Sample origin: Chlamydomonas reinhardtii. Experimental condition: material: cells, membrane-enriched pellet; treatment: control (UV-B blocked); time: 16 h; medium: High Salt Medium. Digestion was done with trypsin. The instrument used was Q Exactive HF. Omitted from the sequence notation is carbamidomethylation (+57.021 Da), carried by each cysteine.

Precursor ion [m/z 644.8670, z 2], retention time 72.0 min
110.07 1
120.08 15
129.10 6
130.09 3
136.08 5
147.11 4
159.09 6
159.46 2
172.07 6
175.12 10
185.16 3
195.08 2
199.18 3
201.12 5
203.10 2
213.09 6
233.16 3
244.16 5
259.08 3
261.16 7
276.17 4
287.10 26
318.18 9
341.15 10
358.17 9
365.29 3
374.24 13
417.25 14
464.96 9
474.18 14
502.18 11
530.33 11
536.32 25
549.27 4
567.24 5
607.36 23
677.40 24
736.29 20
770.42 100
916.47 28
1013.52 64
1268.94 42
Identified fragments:
  147.11 y1
  261.16 y2
  318.18 y3
  417.25 y4
  530.33 y5
  677.40 y6
  172.07 b2
  287.10 b3
  129.10 y1-H2O
  130.09 y1-NH3
  607.36 y11-H2O^2
  374.24 int. IIF
  120.08 imm. F
Plausible peptides:
1. GNDVIIFLVGNK | near certain
Modified residues: none; Elemental formula: C59H97N15O17; Share of listed intensity explained: 28%; Backbone bonds with an ion: 8 of 11; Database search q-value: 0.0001; Source protein: Uncharacterized protein (CHLRE_01g047550v5, A8HN42); Neutral mass: 1287.719 Da; Order not shown by the fragments: G1-N2, V4-I6